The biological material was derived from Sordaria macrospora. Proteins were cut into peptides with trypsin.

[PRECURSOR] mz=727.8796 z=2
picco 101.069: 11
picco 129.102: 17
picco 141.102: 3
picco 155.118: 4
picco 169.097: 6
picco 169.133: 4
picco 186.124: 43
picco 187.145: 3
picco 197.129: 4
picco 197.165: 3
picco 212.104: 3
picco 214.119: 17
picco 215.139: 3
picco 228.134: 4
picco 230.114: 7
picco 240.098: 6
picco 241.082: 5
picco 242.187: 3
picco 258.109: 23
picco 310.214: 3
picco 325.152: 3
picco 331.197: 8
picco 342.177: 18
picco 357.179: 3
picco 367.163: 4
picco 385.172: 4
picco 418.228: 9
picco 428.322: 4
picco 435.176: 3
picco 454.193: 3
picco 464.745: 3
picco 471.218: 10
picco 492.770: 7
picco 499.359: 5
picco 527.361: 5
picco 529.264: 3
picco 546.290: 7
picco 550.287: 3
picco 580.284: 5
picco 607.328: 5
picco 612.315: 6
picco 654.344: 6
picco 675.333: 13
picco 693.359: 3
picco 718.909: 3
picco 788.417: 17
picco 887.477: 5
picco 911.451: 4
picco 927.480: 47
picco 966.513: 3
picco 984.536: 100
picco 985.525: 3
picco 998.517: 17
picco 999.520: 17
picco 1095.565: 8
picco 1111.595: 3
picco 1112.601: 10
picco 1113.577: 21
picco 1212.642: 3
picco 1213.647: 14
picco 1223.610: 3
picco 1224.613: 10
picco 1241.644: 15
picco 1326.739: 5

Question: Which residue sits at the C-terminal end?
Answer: Lysine, symbol K.

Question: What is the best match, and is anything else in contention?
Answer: NVQEPVLEQSPSK
P(correct): 0.99
Other candidates: -

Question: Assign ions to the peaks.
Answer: 129.10 (y1-H2O); 169.13 (internal-PV-CO); 186.12 (a2); 197.13 (internal-PV); 214.12 (b2); 228.13 (internal-VQ); 230.11 (internal-QE-CO); 240.10 (internal-QE-H2O); 258.11 (internal-QE); 310.21 (internal-PVL); 325.15 (b3-NH3); 331.20 (y3); 342.18 (b3); 357.18 (internal-VQE); 418.23 (y4); 454.19 (b4-NH3); 471.22 (b4); 492.77 (y9(2+)); 529.26 (y5-NH3); 546.29 (y5); 612.32 (y11-H2O(2+)); 654.34 (internal-PVLEQS); 675.33 (y6); 788.42 (y7); 887.48 (y8); 966.51 (y9-H2O); 984.54 (y9); 1095.57 (y10-H2O); 1113.58 (y10); 1223.61 (y11-H2O); 1224.61 (y11-NH3); 1241.64 (y11)

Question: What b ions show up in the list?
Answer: b2, b3 and b4.

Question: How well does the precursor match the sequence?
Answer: The mass error is +2.3 ppm, as the calculated m/z is 727.8779.

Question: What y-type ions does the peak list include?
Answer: y3, y4, y5, y6, y7, y8, y9, y10 and y11.

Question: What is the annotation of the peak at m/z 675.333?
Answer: m/z 675.333 is y6: the last 6 residues (EQSPSK), charge 1+.